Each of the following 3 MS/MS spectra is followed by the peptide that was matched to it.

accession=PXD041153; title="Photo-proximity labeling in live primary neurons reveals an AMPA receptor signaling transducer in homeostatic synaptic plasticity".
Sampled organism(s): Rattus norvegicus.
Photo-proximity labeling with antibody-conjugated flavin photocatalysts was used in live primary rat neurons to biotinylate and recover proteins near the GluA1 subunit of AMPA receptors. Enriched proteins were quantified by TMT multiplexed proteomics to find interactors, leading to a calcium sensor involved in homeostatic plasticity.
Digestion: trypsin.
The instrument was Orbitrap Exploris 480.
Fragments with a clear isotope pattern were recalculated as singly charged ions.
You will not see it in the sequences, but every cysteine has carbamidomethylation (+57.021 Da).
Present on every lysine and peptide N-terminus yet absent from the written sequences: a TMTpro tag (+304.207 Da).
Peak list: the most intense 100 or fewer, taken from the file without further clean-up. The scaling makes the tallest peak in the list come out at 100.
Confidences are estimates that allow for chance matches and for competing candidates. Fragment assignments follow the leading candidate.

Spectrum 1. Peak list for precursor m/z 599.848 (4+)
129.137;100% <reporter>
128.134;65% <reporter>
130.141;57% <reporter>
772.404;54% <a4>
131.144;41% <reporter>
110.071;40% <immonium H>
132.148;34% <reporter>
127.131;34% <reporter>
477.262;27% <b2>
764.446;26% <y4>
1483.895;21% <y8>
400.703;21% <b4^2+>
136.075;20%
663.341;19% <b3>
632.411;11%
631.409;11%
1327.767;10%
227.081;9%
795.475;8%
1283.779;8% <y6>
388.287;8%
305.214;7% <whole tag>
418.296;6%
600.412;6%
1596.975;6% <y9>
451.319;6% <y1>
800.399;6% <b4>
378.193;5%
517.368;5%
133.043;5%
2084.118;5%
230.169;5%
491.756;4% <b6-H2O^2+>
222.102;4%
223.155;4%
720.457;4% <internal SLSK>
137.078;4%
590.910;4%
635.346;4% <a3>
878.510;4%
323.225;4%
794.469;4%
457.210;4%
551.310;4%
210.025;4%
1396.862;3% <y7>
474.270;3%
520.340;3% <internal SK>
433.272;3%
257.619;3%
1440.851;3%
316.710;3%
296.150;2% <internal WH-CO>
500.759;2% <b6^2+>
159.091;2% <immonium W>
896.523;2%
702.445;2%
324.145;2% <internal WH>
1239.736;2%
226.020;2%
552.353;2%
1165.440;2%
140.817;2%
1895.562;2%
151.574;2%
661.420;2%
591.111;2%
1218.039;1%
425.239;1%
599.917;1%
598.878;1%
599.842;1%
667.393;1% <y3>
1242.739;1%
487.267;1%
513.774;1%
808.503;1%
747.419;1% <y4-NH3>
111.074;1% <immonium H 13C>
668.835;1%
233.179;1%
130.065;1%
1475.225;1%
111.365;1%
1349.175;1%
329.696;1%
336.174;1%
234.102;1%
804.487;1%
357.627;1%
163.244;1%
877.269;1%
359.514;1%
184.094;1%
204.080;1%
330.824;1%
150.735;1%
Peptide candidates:
* GDWHISLSKPSEK (99%)
Modified residues: only the fixed ones | Calculated monoisotopic mass: 2395.3681 Da | Source protein: Podocalyxin-like 2 (Podxl2, A0A8I5Y155) | Residues the ladder does not order: G1-D2, S8-K9, S11-E12

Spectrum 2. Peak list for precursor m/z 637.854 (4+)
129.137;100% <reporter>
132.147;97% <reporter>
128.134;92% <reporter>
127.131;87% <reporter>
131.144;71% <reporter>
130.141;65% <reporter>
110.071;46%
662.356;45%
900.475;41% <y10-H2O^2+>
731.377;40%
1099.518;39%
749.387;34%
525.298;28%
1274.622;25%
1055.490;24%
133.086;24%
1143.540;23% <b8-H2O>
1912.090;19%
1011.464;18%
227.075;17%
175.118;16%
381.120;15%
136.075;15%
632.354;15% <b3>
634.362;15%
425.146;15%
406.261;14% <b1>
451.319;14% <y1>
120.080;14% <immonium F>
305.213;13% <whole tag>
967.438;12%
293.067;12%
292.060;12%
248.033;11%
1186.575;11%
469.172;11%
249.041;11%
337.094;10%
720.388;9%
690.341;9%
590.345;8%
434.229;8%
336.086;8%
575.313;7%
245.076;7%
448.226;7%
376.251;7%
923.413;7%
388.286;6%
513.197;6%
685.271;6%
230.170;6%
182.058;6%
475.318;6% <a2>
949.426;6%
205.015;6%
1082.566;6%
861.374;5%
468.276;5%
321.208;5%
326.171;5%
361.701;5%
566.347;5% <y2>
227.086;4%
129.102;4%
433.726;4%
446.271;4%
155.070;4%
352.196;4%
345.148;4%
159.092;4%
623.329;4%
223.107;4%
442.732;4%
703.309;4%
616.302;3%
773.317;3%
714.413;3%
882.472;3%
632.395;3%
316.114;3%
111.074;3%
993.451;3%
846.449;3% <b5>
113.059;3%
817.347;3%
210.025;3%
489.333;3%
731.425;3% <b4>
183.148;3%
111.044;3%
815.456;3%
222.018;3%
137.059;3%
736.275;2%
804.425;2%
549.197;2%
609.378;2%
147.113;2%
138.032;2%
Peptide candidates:
* TPEVDDEALEKFDK (99%)
Modified residues: only the fixed ones | Calculated monoisotopic mass: 2547.3890 Da | Source protein: Beta-lactoglobulin (LGB, P02754) | Residues the ladder does not order: P2-E3, D6-F12

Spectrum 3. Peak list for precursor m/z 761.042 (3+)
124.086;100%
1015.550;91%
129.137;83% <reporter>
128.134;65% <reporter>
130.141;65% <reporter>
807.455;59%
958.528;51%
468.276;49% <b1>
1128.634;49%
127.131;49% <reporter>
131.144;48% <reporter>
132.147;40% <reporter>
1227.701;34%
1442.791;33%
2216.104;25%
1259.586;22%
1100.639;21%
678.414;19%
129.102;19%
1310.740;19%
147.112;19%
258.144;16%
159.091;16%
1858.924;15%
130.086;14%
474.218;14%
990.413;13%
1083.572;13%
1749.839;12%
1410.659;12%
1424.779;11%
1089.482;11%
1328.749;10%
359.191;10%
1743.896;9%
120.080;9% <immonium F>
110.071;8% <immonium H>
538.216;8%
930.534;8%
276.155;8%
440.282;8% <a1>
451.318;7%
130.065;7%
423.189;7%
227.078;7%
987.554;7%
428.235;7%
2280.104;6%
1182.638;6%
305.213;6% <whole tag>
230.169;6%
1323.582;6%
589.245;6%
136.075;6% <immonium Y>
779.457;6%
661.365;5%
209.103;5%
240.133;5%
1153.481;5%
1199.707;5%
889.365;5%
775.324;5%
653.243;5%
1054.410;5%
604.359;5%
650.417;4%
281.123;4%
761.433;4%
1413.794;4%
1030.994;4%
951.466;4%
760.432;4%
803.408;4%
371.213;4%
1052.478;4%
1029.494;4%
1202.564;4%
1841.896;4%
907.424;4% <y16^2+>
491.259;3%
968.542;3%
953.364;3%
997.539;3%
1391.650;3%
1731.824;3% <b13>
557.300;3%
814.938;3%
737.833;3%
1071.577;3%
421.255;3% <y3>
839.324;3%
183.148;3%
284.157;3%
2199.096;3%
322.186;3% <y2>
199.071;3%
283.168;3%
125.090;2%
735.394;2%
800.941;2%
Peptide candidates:
* YPGHEVGEENVSEEVFR (90%)
Modified residues: only the fixed ones | Calculated monoisotopic mass: 2280.0983 Da | Source protein: Histidine-rich calcium binding protein (Hrc, Q80W59) | Residues the ladder does not order: P2-E13, F16-R17